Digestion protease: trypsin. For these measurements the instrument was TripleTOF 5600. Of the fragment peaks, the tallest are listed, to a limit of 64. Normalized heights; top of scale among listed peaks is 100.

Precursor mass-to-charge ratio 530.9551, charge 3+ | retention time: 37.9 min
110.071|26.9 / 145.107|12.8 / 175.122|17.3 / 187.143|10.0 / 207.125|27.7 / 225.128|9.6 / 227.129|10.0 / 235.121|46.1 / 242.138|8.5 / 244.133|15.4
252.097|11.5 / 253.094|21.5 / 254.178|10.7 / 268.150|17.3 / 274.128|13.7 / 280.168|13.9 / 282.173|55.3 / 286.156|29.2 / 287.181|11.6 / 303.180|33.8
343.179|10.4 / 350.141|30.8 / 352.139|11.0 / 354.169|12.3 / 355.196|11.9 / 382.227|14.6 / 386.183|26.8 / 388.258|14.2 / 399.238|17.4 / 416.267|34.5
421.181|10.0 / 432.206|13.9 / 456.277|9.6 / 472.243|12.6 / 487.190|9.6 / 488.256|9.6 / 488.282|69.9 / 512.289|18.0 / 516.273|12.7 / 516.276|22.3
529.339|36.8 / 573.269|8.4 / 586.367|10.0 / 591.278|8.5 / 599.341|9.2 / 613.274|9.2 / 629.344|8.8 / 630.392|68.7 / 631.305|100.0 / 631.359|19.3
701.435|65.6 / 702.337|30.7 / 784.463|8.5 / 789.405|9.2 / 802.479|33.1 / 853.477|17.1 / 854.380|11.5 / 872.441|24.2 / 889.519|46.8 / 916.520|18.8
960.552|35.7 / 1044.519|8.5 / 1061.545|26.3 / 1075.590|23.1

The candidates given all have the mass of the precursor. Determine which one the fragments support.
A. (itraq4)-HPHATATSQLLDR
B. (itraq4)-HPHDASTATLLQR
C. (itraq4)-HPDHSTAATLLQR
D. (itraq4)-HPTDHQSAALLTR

(itraq4)-HPHDASTATLLQR, listed as B. The b and y ions that match come to 4 for A, 14 for B, 9 for C and 2 for D.

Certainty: 0.99
What each peak is:
631.305  b4
488.282  a3
630.392  y5
701.435  y6
282.173  b1
889.519  y8
235.121  internal-PH
529.339  y4
960.552  y9
416.267  y3
303.180  y2
802.479  y7
702.337  b5
286.156  y2-NH3
207.125  internal-PH-CO
110.071  immonium H
386.183  b6-H2O++
1075.590  y10
516.276  b3
253.094  internal-HD
399.238  y3-NH3
175.122  y1
254.178  a1
784.463  y7-H2O
1044.519  b9-H2O